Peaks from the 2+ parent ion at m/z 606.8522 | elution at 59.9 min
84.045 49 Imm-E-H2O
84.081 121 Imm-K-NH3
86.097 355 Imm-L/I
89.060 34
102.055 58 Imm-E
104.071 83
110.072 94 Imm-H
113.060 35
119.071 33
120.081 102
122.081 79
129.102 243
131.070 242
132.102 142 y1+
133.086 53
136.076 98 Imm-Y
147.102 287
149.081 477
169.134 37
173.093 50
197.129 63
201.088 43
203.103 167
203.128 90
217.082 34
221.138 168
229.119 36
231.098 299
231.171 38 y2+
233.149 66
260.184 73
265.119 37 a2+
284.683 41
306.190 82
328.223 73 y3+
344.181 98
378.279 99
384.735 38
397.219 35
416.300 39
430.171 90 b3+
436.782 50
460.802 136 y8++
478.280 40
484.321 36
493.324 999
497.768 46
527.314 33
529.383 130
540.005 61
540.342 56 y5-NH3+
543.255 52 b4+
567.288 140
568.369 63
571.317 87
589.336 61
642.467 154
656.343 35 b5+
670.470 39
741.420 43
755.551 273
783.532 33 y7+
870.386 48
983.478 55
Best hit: YEHLITKPVL [99%]
Modifications: none
Formula: C58H93N13O15
Precursor error: -1.3 ppm
Matched intensity: 21%
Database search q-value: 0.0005
Species: Homo sapiens
Neutral mass: 1211.690 Da
Order not shown by the fragments: Y1-E2, T6-K7

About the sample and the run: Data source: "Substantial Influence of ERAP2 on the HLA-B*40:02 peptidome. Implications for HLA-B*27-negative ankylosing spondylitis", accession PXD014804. Sampled organism(s): Homo sapiens. Conditions of this sample: strain: HMy2.C1R transfected with HLA-B*40:02; material: B lymphoblastoid cells; extract: HLA class I-bound peptides (W6/32 immunoaffinity, acid elution). The spectra come from peptides that were not subjected to protease digestion. Spectra from Q Exactive, fragmentation method HCD.